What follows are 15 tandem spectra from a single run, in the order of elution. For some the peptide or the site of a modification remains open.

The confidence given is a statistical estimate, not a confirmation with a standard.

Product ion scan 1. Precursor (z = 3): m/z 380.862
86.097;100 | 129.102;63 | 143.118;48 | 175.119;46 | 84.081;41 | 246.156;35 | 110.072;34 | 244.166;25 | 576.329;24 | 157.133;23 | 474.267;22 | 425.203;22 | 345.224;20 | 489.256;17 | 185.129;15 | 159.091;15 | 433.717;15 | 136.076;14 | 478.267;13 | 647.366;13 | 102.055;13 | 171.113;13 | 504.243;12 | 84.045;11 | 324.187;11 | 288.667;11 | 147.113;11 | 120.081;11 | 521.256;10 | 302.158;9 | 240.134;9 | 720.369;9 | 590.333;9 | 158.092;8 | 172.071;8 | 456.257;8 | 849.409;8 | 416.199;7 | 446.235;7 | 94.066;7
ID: VKEYM(ox)EVAR (prob. 99%)
Molecular formula: C49H81N13O16S | Backbone bonds with an ion: 5 of 8 | Residues the ladder does not order: K2-M5
Fragment annotation:
ion	m/z
Imm-E-H2O	84.045
Imm-K-NH3	84.081
Imm-E	102.055
Imm-Y	136.076
y1-NH3	158.092
y1	175.119
y2	246.156
y3	345.224
y4-H2O	456.257
y4	474.267
y8-CH4SO++	489.256
y8++	521.256
y6-CH4SO	720.369
y7-CH4SO	849.409

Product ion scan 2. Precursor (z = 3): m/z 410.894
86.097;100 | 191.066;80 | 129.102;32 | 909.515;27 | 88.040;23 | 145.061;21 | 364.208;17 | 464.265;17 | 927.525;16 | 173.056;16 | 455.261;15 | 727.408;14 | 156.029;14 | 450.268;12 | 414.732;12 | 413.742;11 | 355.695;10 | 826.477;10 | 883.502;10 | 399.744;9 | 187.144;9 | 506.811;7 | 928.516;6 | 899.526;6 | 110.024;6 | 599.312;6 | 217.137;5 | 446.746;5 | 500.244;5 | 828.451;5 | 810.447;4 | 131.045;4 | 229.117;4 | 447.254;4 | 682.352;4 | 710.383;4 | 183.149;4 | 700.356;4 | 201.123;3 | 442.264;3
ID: KVVREDVTIDG (prob. 90%)
Molecular formula: C52H91N15O19 | Backbone bonds with an ion: 4 of 10 | Residues the ladder does not order: K1-D6, D10-G11
Fragment annotation:
ion	m/z
Imm-L/I	86.097
Imm-D	88.040
y2-H2O	173.056
y2	191.066
int. VT	201.123
int. ID	229.117
b6-NH3++	355.695
b6++	364.208
b7++	413.742
b8-H2O++	455.261
b8++	464.265
int. VRED	500.244
b6-NH3	710.383
b6	727.408
b7	826.477
a8	899.526
b8-H2O	909.515
b8	927.525

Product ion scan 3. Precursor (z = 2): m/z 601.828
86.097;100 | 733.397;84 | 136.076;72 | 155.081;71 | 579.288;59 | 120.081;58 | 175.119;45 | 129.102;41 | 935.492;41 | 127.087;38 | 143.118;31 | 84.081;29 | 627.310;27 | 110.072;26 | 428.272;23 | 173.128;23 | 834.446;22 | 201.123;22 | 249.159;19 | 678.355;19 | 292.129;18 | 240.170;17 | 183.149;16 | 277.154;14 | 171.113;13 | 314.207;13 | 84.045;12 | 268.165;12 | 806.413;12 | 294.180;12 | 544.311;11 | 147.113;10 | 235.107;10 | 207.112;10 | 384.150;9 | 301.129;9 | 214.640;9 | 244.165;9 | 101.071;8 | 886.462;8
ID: GPITTPVGTGFR (prob. 90%)
Molecular formula: C54H87N15O16 | Backbone bonds with an ion: 5 of 11 | Residues the ladder does not order: G1-P2, P6-F11
Fragment annotation:
ion	m/z
Imm-L/I	86.097
Imm-F	120.081
a2	127.087
b2	155.081
y1	175.119
a3	240.170
b3	268.165
y7	733.397
y8	834.446
y9	935.492

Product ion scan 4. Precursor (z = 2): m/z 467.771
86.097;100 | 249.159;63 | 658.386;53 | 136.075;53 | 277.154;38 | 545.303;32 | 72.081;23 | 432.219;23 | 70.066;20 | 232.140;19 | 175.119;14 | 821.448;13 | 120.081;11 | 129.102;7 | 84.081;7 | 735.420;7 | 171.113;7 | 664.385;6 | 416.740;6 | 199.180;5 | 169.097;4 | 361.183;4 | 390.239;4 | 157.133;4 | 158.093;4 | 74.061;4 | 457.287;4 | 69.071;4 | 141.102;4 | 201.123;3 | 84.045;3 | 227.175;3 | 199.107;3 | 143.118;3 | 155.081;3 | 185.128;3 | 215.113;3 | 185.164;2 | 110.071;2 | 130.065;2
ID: IYLLAEGR (prob. 99%)
Molecular formula: C43H71N11O12 | Backbone bonds with an ion: 7 of 7 | Residues the ladder does not order: none
Fragment annotation:
ion	m/z
Imm-E-H2O	84.045
Imm-L/I	86.097
Imm-Y	136.075
int. LA-CO	157.133
y1-NH3	158.093
y1	175.119
int. LA	185.128
int. LL-CO	199.180
y2-NH3	215.113
int. LL	227.175
y2	232.140
a2	249.159
b2	277.154
y3	361.183
b3	390.239
y4	432.219
y5	545.303
y6	658.386
y7	821.448

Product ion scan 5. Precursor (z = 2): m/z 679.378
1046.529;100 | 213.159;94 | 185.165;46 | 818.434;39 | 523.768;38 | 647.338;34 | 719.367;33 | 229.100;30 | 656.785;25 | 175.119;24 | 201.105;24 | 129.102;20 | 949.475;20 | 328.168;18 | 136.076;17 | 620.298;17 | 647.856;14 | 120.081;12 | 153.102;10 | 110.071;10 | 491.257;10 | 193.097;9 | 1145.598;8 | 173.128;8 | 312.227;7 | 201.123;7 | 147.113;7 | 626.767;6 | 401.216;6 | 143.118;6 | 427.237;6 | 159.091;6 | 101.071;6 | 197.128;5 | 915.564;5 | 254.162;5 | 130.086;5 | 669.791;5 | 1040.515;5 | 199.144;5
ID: GQQESLLNVTIR (prob. 60%)
Fragment annotation:
ion	m/z
Imm-Q	101.071
y1	175.119
y8	915.564

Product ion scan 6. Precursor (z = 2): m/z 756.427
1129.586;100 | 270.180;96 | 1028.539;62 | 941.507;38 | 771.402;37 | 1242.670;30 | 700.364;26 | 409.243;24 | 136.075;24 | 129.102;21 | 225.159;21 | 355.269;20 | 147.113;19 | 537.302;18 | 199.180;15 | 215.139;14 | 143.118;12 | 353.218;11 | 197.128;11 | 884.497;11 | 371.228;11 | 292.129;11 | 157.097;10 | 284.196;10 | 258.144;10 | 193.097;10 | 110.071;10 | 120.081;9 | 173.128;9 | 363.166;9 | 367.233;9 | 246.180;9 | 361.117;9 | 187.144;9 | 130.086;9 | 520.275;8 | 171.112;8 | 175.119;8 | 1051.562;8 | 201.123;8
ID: VGIITSGIAYQYVK (prob. 99%)
Molecular formula: C71H114N16O20 | Backbone bonds with an ion: 11 of 13 | Residues the ladder does not order: V1-G2, G7-I8
Fragment annotation:
ion	m/z
a2	129.102
y1-NH3	130.086
Imm-Y	136.075
int. GI-CO	143.118
y1	147.113
b2	157.097
int. GI	171.112
int. IT-CO	187.144
int. IT-H2O	197.128
int. IT	215.139
y2	246.180
int. SGI	258.144
b3	270.180
int. GII	284.196
int. YQ	292.129
int. AYQ	363.166
y3	409.243
y4-NH3	520.275
y4	537.302
y5	700.364
y6	771.402
y8	941.507
y9	1028.539
y10	1129.586
y11	1242.670

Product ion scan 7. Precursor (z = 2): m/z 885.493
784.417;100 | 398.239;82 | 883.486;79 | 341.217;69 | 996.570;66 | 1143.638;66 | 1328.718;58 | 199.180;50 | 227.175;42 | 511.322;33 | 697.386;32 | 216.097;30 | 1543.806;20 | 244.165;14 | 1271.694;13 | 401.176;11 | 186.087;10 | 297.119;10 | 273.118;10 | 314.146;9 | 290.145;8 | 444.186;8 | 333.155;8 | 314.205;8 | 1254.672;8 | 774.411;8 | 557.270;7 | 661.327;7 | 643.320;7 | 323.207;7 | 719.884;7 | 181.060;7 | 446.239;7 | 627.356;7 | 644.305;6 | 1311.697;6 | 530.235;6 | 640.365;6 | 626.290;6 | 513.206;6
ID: ILSQGQFLVSGEIGPPK (prob. 99%)
Molecular formula: C81H132N20O24 | Backbone bonds with an ion: 14 of 16 | Residues the ladder does not order: P16-K17
Fragment annotation:
ion	m/z
int. QG	186.087
a2	199.180
int. SQ	216.097
b2	227.175
y2	244.165
int. SQG	273.118
int. QGQ	314.146
b3	314.205
y3-H2O	323.207
int. GQF	333.155
y3	341.217
y4	398.239
int. SQGQ	401.176
int. GQFL	446.239
y5	511.322
y6	640.365
y7	697.386
y14-H2O++	719.884
b7	774.411
y8	784.417
y9	883.486
y10	996.570
y11	1143.638
y12-NH3	1254.672
y12	1271.694
y13-NH3	1311.697
y13	1328.718
y15	1543.806

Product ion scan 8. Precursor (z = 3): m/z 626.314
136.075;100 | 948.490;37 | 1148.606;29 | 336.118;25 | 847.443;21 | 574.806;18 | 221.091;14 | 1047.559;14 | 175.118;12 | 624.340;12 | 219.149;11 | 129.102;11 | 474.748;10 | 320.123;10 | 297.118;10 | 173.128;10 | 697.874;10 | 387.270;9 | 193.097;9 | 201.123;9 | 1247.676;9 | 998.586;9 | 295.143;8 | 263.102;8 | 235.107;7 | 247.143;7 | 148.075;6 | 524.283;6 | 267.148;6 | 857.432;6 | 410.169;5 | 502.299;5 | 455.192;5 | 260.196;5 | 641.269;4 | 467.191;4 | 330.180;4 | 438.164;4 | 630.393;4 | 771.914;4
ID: YGDFFVTVTGC(cam)KDVIR (prob. 99%)
Molecular formula: C85H129N21O25S | Backbone bonds with an ion: 13 of 15 | Residues the ladder does not order: G10-C11, V14-I15
Fragment annotation:
ion	m/z
Imm-Y	136.075
int. VT-CO	173.128
y1	175.118
a2	193.097
int. VT	201.123
int. FV-CO	219.149
b2	221.091
int. DF-CO	235.107
int. FV	247.143
int. DF	263.102
int. FF-CO	267.148
int. FF	295.143
int. GDF	320.123
b3	336.118
y3	387.270
int. DFF	410.169
int. GDFF	467.191
y8++	474.748
y4	502.299
y9++	524.283
y10++	574.806
y11++	624.340
y5	630.393
y12++	697.874
y7	847.443
y15++	857.432
y8	948.490
y9	1047.559
y10	1148.606
y11	1247.676

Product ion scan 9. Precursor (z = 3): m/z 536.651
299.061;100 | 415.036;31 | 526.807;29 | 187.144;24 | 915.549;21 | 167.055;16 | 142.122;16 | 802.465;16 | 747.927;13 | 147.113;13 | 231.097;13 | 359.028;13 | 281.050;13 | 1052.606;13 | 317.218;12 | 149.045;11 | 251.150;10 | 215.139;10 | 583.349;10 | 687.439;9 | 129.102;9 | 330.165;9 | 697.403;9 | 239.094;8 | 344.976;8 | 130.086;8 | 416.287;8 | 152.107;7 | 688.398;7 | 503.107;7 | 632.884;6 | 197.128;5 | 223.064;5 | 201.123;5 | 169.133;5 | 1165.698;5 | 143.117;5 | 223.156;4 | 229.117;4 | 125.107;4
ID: LTEVLHLDTGIVGIK (prob. 99%)
Molecular formula: C73H126N18O22 | Backbone bonds with an ion: 11 of 14 | Residues the ladder does not order: T9-I11, G13-I14
Fragment annotation:
ion	m/z
y1-H2O	129.102
y1-NH3	130.086
y1	147.113
a2	187.144
b2-H2O	197.128
int. EV-CO	201.123
b2	215.139
int. LH-CO	223.156
int. EV	229.117
int. TE	231.097
int. LH	251.150
y3	317.218
int. TEV	330.165
y4	416.287
y10++	526.807
y11++	583.349
y12++	632.884
y7	687.439
y13-H2O++	688.398
y13++	697.403
y14++	747.927
y8	802.465
y9	915.549
y10	1052.606
y11	1165.698

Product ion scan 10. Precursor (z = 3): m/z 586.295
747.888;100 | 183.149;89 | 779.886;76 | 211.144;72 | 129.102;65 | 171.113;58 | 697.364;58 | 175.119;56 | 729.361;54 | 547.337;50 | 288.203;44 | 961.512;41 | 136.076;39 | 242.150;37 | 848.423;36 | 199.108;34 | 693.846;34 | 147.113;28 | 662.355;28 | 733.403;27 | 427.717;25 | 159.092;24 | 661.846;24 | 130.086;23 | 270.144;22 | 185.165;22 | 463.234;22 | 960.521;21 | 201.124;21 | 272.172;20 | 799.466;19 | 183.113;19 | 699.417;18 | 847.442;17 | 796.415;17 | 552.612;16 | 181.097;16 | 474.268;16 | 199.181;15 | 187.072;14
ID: TPTASFRDFLM(ox)GEIR (prob. 90%)
Molecular formula: C77H121N21O24S | Backbone bonds with an ion: 7 of 14 | Species: Moorella thermoacetica | Residues the ladder does not order: S5-M11, G12-E13
Fragment annotation:
ion	m/z
a2	171.113
y1	175.119
b2-H2O	181.097
b2	199.108
int. PTA	270.144
y2	288.203
y4	474.268
y14+++	552.612
y11-CH4SO++	661.846
y11++	693.846
y12-CH4SO++	697.364
y12++	729.361
y13-CH4SO++	747.888
y13++	779.886

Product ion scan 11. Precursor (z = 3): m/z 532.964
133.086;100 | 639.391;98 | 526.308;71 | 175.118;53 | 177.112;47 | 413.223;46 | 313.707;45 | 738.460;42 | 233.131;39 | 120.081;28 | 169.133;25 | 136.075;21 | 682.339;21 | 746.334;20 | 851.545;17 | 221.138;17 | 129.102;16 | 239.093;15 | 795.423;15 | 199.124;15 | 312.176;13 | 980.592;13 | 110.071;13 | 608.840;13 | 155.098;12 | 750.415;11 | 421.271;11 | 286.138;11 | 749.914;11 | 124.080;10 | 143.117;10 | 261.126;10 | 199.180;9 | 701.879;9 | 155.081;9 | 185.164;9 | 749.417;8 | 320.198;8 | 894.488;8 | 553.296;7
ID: M(ox)LGDLAELVLITHR (prob. 99%)
Molecular formula: C70H121N19O21S | Backbone bonds with an ion: 9 of 13 | Residues the ladder does not order: M1-L2, G3-A6
Fragment annotation:
ion	m/z
Imm-H	110.071
y1	175.118
a2	233.131
b2	261.126
int. LGD	286.138
y2	312.176
y5++	320.198
y3	413.223
y4	526.308
b6-CH4SO	553.296
y5	639.391
b7-CH4SO	682.339
y6	738.460
b7	746.334
b8-CH4SO	795.423
y7	851.545
b9-CH4SO	894.488
y8	980.592

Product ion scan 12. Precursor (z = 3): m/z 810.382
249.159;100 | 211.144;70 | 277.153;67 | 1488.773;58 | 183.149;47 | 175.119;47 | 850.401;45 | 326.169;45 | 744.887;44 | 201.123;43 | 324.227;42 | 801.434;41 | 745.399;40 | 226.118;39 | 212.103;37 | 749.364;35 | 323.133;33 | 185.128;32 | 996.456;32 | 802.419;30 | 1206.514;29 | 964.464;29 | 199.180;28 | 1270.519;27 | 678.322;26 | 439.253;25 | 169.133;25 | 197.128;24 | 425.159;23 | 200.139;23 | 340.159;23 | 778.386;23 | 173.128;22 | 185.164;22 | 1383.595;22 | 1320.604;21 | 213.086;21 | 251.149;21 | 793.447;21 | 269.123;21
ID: NPGAVDEIIHLGDFWDEAQM(ox)R (prob. 90%)
Molecular formula: C106H157N29O35S | Backbone bonds with an ion: 6 of 20 | Residues the ladder does not order: N1-P2, V5-H10, G12-M20
Fragment annotation:
ion	m/z
y1	175.119
b2	212.103
b3	269.123
b4-NH3	323.133
b4	340.159
y10-CH4SO	1206.514
y10	1270.519
y11	1383.595

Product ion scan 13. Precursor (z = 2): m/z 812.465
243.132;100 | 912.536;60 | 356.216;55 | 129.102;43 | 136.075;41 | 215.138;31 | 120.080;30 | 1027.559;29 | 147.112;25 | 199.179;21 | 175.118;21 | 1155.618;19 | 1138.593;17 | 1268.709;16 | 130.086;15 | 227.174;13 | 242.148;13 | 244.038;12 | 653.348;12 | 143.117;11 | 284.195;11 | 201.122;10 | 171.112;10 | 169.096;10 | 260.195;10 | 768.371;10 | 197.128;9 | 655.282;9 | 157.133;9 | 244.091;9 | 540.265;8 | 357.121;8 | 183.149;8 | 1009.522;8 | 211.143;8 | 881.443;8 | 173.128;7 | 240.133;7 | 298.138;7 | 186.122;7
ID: LELLQDPAELELIK (prob. 99%)
Molecular formula: C74H126N16O24 | Backbone bonds with an ion: 8 of 13 | Residues the ladder does not order: L1-E2, P7-E9, L10-L12
Fragment annotation:
ion	m/z
y1-H2O	129.102
y1-NH3	130.086
y1	147.112
int. PA	169.096
int. LL-CO	199.179
a2	215.138
int. LL	227.174
int. LQ	242.148
b2	243.132
int. QD	244.091
y2	260.195
int. PAE	298.138
b3	356.216
int. PAELE	540.265
int. PAELEL	653.348
y8	912.536
b9	1009.522
y9	1027.559
y10-NH3	1138.593
y10	1155.618
y11	1268.709

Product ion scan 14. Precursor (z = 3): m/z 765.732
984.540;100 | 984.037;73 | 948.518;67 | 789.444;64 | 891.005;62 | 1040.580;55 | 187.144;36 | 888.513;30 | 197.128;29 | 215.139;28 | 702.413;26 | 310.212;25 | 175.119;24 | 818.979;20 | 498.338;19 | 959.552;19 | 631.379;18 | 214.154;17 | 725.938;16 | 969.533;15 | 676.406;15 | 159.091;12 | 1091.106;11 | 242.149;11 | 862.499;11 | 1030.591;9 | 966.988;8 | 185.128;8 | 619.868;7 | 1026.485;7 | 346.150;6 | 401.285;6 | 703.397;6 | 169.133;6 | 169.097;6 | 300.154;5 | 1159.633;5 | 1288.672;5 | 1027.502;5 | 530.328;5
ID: FLEEHLEQWVPALTADIQR (prob. 60%)
Fragment annotation:
ion	m/z
Imm-W	159.091
y1	175.119
y9	984.540
b8	1026.485

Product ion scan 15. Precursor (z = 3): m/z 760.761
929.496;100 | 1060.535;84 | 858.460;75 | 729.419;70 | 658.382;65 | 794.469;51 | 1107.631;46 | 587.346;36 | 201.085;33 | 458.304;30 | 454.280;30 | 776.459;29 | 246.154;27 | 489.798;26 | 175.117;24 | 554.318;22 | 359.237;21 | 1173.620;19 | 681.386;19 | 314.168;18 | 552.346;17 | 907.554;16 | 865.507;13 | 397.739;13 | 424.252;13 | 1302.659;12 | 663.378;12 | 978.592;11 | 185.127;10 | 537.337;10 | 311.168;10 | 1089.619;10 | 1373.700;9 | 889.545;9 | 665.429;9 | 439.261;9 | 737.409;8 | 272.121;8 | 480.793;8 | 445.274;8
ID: EIKPAAAIIAEIMAEAAEVIAR (prob. 99%)
Molecular formula: C101H174N26O31S | Backbone bonds with an ion: 15 of 21 | Residues the ladder does not order: E1-A7
Fragment annotation:
ion	m/z
y1	175.117
int. AI	185.127
int. AE	201.085
y2	246.154
int. AEA	272.121
int. PAAA	311.168
int. IAE	314.168
y3	359.237
b8++	397.739
int. PAAAI	424.252
b9-H2O++	445.274
b9++	454.280
y4	458.304
b10-H2O++	480.793
b10++	489.798
int. PAAAII	537.337
b11++	554.318
y5	587.346
y6	658.382
b7-H2O	663.378
b7	681.386
y7	729.419
b8-H2O	776.459
b8	794.469
y8	858.460
b9-H2O	889.545
b9	907.554
y9	929.496
b10	978.592
y10	1060.535
b11-H2O	1089.619
b11	1107.631
y11	1173.620
y12	1302.659
y13	1373.700

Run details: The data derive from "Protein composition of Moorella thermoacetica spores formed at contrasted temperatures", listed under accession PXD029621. In terms of species, the sample is from Moorella thermoacetica ATCC 39073. Sample details: strain: ATCC 39073; material: spores; treatment: sporulation at 55 °C; medium: meat liver agar; extract: total spore protein extract. Digested with trypsin. The instrument was Exactive Plus, and the fragmentation method was HCD.